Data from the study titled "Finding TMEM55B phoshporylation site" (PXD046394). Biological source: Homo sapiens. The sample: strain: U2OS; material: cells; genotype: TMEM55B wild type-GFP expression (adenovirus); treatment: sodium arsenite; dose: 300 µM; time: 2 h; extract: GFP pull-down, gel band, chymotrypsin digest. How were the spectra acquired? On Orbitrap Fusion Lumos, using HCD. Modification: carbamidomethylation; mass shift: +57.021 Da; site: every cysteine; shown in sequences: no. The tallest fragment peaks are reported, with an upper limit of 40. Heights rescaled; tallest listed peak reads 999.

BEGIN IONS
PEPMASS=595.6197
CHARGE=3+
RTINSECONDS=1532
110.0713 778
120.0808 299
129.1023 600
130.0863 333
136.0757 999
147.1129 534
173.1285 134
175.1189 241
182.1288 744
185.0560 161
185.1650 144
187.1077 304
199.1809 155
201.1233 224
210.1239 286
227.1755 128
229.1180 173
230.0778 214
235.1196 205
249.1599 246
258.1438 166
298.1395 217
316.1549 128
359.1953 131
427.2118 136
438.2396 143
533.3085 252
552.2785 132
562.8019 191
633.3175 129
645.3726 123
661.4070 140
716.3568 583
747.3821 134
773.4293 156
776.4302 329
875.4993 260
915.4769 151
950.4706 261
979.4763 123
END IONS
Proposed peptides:
* DNTDLIYPHPNASAEK (0.90)
Molecular formula: C77H117N21O28
Precursor error: -0.2 ppm
Bond coverage: 5 of 15
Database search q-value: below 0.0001
Species: Homo sapiens
Neutral mass: 1783.837 Da
Order not fixed by the main ion series: D1-N2, T3-Y7, P10-E15
Fragment matches: immonium H 110.0713 | y1-H2O 129.1023 | y1-NH3 130.0863 | immonium Y 136.0757 | y1 147.1129 | b2 230.0778 | y2-H2O 258.1438 | y8^2 427.2118 | y7 716.3568 | y9 950.4706